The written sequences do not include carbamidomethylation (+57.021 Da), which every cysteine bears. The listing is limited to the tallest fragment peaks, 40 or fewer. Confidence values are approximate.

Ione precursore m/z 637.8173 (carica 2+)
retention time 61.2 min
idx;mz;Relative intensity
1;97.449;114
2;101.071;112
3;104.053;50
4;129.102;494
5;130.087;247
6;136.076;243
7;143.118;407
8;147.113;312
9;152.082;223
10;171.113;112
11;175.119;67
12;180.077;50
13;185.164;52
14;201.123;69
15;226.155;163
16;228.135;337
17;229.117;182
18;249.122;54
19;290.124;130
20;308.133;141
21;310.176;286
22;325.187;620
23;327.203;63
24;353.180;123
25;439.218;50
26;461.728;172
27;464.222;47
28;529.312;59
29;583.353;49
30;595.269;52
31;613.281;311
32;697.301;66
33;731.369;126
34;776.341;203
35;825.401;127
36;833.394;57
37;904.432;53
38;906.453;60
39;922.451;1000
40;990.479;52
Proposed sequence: (pyro)-QAGIPKEEEYK
Reliability: 99%
Modified residues: cyclisation to pyroglutamate on the N-terminus
Calculated monoisotopic mass: 1273.6190 Da
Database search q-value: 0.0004
From protein: Trafficking protein particle complex subunit 1 (Trappc1, Q5NCF2)
Residues: 26-36
Taxon: Mus musculus
Residues whose order the peaks leave open: Q1-I4
Marked peaks: 101.071 -> imm(Q) | 129.102 -> y1-H2O | 130.087 -> y1-NH3 | 136.076 -> imm(Y) | 147.113 -> y1 | 310.176 -> y2 | 325.187 -> a4 | 353.180 -> b4 | 439.218 -> y3 | 461.728 -> y7++ | 613.281 -> PKEEE internal | 697.301 -> y5 | 776.341 -> PKEEEY internal | 825.401 -> y6 | 904.432 -> y7-H2O | 922.451 -> y7

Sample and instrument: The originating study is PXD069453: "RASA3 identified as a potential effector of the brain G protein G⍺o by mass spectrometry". Sample origin: Mus musculus. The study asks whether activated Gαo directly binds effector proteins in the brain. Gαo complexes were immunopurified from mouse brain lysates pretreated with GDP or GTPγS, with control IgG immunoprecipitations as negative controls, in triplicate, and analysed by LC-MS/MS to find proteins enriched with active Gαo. Experimental condition: material: whole brain lysate immunoprecipitate; treatment: control IgG IP; extract: gel plug in-gel tryptic digest. enzyme=trypsin. Which instrument? Q Exactive Plus.